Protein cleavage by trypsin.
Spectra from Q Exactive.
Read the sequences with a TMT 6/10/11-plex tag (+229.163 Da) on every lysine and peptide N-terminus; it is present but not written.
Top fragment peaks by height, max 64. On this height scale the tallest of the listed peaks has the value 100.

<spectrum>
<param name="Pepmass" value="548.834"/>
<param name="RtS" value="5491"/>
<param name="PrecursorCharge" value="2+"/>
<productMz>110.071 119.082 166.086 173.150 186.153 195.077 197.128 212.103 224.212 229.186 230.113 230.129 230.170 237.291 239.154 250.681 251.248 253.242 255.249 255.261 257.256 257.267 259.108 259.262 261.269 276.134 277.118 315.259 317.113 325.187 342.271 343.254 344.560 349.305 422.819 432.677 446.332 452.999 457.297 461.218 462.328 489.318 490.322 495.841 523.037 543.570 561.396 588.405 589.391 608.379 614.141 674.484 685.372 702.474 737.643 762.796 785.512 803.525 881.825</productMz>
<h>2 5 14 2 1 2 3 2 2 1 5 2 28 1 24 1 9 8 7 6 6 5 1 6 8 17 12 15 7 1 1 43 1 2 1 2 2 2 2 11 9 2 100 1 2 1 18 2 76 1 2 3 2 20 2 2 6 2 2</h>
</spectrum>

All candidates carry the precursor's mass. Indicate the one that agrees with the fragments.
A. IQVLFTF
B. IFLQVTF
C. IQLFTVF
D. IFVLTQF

D

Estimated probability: 98%
Labelled peaks: 166.086 y(1)+ | 212.103 TQ-H2O internal | 230.113 TQ internal | 230.170 whole tag | 276.134 y(2)-H2O+ | 277.118 y(2)-NH3+ | 315.259 a(1)+ | 343.254 b(1)+ | 462.328 a(2)+ | 490.322 b(2)+ | 561.396 a(3)+ | 589.391 b(3)+ | 674.484 a(4)+ | 702.474 b(4)+ | 785.512 b(5)-H2O+ | 803.525 b(5)+